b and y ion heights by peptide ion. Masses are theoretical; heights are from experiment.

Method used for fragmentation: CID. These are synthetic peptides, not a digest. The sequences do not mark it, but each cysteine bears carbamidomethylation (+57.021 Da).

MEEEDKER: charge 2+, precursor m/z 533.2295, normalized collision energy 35
805.369   100 [y6];
403.188   58 [y6^2];
432.257   53 [y3];
676.326   35 [y5];
261.090   30 [b2];
467.709   28 [y7^2];
547.283   28 [y4];
934.411   21 [y7];
519.176   18 [b4];
634.202   17 [b5];
891.340   17 [b7];
175.119   14 [y1];
304.162   11 [y2];
390.133   8 [b3];
762.297   4 [b6];
274.145   3 [y4^2];
446.174   3 [b7^2];
381.652   2 [b6^2]

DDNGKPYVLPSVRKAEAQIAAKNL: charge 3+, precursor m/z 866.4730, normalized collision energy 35
1034.599   100 [y19^2];
785.423   31 [b14^2];
1112.590   17 [b21^2];
790.337   13 [b7];
828.494   12 [y8];
1077.071   10 [b20^2];
855.007   7 [y16^2];
1041.553   7 [b19^2];
798.465   6 [y15^2];
1176.637   6 [b22^2];
402.126   4 [b4];
986.073   4 [y18^2];
1002.489   4 [b9];
445.277   3 [y4];
885.463   3 [b16^2];
889.405   3 [b8];
985.010   3 [b18^2];
374.240   2 [y3];
530.221   2 [b5];
721.375   2 [b13^2];
820.941   2 [b15^2];
904.541   2 [y17^2];
920.981   2 [b17^2];
1098.647   2 [y20^2];
1127.157   2 [y21^2];
516.314   1 [y5];
656.888   1 [y12^2];
957.536   1 [y9];
1099.542   1 [b10]

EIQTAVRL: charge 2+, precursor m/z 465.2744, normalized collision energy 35
288.203   100 [y2];
387.271   40 [y3];
559.356   34 [y5];
458.309   21 [y4];
687.415   19 [y6];
344.211   15 [y6^2];
399.727   15 [b7^2];
243.134   7 [b2];
543.277   7 [b5];
371.193   6 [b3];
400.753   5 [y7^2];
642.346   5 [b6];
798.447   3 [b7]

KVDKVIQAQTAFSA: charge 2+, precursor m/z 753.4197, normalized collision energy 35
708.896   100 [b13^2];
665.380   72 [b12^2];
683.445   58 [b6];
811.504   45 [b7];
570.361   39 [b5];
695.336   33 [y7];
1010.599   33 [b9];
882.541   32 [b8];
591.846   29 [b11^2];
639.838   28 [y12^2];
689.372   26 [y13^2];
823.394   20 [y8];
1182.684   20 [b11];
936.479   19 [y9];
624.299   17 [y6];
582.325   12 [y11^2];
1111.647   12 [b10];
496.240   10 [y5];
324.155   9 [y3];
343.198   9 [b3];
471.293   9 [b4];
1163.642   9 [y11];
556.327   7 [b10^2];
1278.669   7 [y12];
228.171   6 [b2];
441.774   4 [b8^2];
1035.547   4 [y10];
1329.753   4 [b12];
395.193   3 [y4];
505.803   3 [b9^2];
1377.737   3 [y13];
406.255   1 [b7^2]

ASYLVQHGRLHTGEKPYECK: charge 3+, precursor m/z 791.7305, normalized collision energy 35
1034.024   100 [b18^2];
969.984   89 [y16^2];
856.431   65 [b8];
775.397   55 [b14^2];
920.450   43 [y15^2];
696.302   41 [y5];
759.380   37 [y12^2];
839.445   35 [b15^2];
631.841   32 [b11^2];
1114.039   27 [b19^2];
1010.461   24 [y8];
307.143   19 [y2];
1111.509   19 [y9];
506.770   16 [b9^2];
824.397   16 [y6];
534.292   13 [b5];
435.224   12 [b4];
436.186   12 [y3];
710.876   11 [b13^2];
1026.526   11 [y17^2];
556.258   9 [y9^2];
681.330   9 [y11^2];
682.365   9 [b12^2];
322.140   8 [b3];
599.249   8 [y4];
953.440   8 [y7];
1012.532   8 [b9];
1125.616   8 [b10];
799.410   7 [b7];
1248.568   7 [y10];
477.223   5 [y7^2];
563.312   5 [b10^2];
624.788   5 [y10^2];
662.351   5 [b6];
1262.675   5 [b11];
412.702   4 [y6^2];
1108.057   4 [y18^2];
400.208   3 [b7^2];
428.719   3 [b8^2];
505.734   3 [y8^2];
887.971   3 [b16^2];
1361.652   3 [y11];
300.128   1 [y4^2];
1363.723   1 [b12]